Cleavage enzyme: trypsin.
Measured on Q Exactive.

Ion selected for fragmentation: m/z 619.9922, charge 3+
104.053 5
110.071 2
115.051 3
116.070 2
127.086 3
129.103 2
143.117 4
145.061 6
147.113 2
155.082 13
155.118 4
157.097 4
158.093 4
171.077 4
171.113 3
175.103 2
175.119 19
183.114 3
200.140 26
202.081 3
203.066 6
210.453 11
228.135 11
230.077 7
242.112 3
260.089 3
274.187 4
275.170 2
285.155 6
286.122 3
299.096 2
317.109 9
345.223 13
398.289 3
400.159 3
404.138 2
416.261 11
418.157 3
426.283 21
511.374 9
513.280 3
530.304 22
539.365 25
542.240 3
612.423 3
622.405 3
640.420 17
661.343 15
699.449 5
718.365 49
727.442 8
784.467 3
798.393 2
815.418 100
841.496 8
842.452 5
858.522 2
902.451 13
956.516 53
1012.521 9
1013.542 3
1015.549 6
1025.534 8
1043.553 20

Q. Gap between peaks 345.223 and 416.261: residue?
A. That is a gap of 71.038, so it matches alanine (A) (residue mass 71.037).

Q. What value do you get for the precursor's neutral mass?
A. Mass (neutral) 1856.955 Da, computed as (m/z − 1.00728) × 3.

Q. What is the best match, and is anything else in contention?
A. {"RIGVLTSGGDSPGMNAAVR": "very strong"}

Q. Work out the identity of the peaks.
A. 104.05 is immonium M | 115.05 is internal GG | 127.09 is b2-NH3²⁺ | 129.10 is internal GV-CO | 143.12 is internal IG-CO | 145.06 is internal SG | 155.08 is internal PG | 157.10 is internal GV | 158.09 is y1-NH3 | 171.11 is internal IG | 175.12 is y1 | 202.08 is internal SGG | 203.07 is internal DS | 230.08 is internal GGD | 242.11 is internal SPG | 260.09 is internal GDS | 274.19 is y2 | 286.12 is internal PGM | 317.11 is internal SGGD | 345.22 is y3 | 398.29 is a4 | 416.26 is y4 | 426.28 is b4 | 511.37 is a5 | 513.28 is y5-NH3 | 530.30 is y5 | 539.37 is b5 | 542.24 is internal PGMNAA | 612.42 is a6 | 622.41 is b6-H2O | 640.42 is b6 | 661.34 is y6 | 699.45 is a7 | 718.37 is y7 | 727.44 is b7 | 784.47 is b8 | 798.39 is y8-NH3 | 815.42 is y8 | 841.50 is b9 | 902.45 is y9 | 956.52 is b10 | 1015.55 is a11 | 1025.53 is b11-H2O | 1043.55 is b11

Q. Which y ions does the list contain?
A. y1, y2, y3, y4, y5, y6, y7, y8 and y9.